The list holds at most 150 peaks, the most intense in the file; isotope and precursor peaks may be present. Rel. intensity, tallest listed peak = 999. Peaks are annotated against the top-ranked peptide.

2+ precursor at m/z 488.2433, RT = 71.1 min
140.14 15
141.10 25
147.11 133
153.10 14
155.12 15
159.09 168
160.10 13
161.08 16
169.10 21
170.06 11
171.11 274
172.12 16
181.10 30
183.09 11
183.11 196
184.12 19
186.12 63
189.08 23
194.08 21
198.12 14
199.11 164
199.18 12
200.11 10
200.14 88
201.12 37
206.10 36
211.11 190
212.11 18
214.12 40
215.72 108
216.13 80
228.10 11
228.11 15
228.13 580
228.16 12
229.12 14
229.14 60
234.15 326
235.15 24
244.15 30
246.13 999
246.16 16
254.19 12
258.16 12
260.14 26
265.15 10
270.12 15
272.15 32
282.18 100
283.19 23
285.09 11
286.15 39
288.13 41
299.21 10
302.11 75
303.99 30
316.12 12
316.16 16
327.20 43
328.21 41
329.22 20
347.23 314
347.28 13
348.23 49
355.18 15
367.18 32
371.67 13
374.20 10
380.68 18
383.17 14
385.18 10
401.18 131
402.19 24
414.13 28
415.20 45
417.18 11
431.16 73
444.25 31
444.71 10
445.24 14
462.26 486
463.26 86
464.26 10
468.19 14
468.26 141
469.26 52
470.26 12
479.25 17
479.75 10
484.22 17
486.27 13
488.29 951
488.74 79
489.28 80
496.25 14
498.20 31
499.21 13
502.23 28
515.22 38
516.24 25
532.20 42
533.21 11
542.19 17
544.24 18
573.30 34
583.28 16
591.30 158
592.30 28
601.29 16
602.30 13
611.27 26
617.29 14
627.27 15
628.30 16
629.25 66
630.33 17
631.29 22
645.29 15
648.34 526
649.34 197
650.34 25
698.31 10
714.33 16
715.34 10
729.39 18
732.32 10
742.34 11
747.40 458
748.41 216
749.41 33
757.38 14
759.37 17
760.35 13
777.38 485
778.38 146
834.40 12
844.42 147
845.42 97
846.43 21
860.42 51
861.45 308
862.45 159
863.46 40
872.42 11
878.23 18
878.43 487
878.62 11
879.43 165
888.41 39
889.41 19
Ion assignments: 147.11 y1+; 159.09 immonium W; 160.10 immonium W M+1; 171.11 a2+; 172.12 a2+ M+1; 181.10 b2-H2O+; 199.11 b2+; 200.11 b2+ M+1; 216.13 y2-H2O+; 234.15 y2+; 235.15 y2+ M+1; 329.22 y3-H2O+; 347.23 y3+; 348.23 y3+ M+1; 367.18 b3-H2O+; 380.68 y6-NH3++; 417.18 internal-TWE; 431.16 internal-WED; 444.25 y4-H2O+; 462.26 y4+; 463.26 y4+ M+1; 464.26 y4+ M+2; 532.20 internal-TWED; 533.21 internal-TWED M+1; 544.24 internal-WEDL; 591.30 y5+; 592.30 y5+ M+1; 629.25 b5+; 742.34 b6+; 759.37 y6-H2O+; 760.35 y6-NH3+; 777.38 y6+; 778.38 y6+ M+1; 860.42 y7-H2O+; 878.43 y7+; 879.43 y7+ M+1
Sequences that fit:
1) PTWEDLSK (high)
Modified residues: none
Molecular formula: C44H66N10O15
Theoretical neutral mass: 974.4709 Da
Precursor error: +1.2 ppm
Cleavages seen: 7 of 7
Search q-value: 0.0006
Species: Bos taurus
Termini: one end was not made by the enzyme
Residues the ladder does not order: none

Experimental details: The sample analysed here came from Bos taurus. Conditions of this sample: material: testes parenchyma. The enzyme used for digestion was trypsin. MS/MS on Q Exactive, fragmentation by HCD.